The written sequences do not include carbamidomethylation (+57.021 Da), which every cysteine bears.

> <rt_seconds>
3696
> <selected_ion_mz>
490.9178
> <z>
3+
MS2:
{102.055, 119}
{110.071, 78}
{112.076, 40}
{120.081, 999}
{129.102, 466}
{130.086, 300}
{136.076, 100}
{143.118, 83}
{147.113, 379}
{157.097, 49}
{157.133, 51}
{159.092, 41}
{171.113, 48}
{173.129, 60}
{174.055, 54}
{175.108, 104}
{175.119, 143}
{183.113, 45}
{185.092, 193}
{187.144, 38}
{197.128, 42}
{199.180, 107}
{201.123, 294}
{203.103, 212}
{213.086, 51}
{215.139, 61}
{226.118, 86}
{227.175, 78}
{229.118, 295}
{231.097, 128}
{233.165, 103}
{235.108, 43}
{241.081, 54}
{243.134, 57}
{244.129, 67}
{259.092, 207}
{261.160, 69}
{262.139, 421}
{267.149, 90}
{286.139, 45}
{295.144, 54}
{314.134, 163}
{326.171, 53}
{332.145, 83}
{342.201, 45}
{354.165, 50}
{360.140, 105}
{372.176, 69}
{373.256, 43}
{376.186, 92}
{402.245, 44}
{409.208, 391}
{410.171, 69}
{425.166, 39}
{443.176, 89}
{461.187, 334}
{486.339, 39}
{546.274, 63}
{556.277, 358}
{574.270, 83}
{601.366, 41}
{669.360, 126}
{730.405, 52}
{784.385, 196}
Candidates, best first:
1. TTEEILDLFFDK [99%]
Molecular formula: C68H103N13O23
Theoretical neutral mass: 1469.7290 Da
Precursor mass error: +1.8 ppm
Explained intensity: 84%
Cleavages seen: 10 of 11
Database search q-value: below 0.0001
From protein: DNA-directed RNA polymerase subunit beta (rpoB, B6ENR3)
Position in protein: 216-227
Organism: Aliivibrio salmonicida
Observed mass: 1469.732 Da
Assignments:
120.08 imm. F
129.10 y1-H2O
262.14 y2
409.21 y3
147.11 y1
556.28 y4
461.19 b4
130.09 y1-NH3
229.12 int. LD
201.12 int. LD-CO
203.10 b2
259.09 int. EE
784.39 y6
185.09 b2-H2O
314.13 b3-H2O
231.10 int. TE
669.36 y5
102.06 imm. E
199.18 int. IL-CO
360.14 int. TEE
175.11 a2
233.17 int. LF-CO
376.19 int. DLF
267.15 int. FF-CO
443.18 b4-H2O
332.15 b3
574.27 b5
227.18 int. IL
261.16 int. LF
372.18 int. EEI
410.17 int. FFD
244.13 y2-H2O
546.27 a5
215.14 int. EI-CO
243.13 int. EI
295.14 int. FF
241.08 int. EE-H2O
213.09 int. TE-H2O
354.17 int. EEI-H2O
342.20 int. ILD

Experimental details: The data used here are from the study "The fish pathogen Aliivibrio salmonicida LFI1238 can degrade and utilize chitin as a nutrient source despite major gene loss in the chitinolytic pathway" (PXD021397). The sample comes from Aliivibrio salmonicida LFI1238. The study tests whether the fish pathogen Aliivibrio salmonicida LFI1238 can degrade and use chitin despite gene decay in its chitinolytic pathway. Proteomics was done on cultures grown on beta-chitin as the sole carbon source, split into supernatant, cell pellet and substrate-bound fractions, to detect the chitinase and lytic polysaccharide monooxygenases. Protease for the digest: trypsin. The peptide ions were fragmented by HCD; the mass spectrometer was Q Exactive.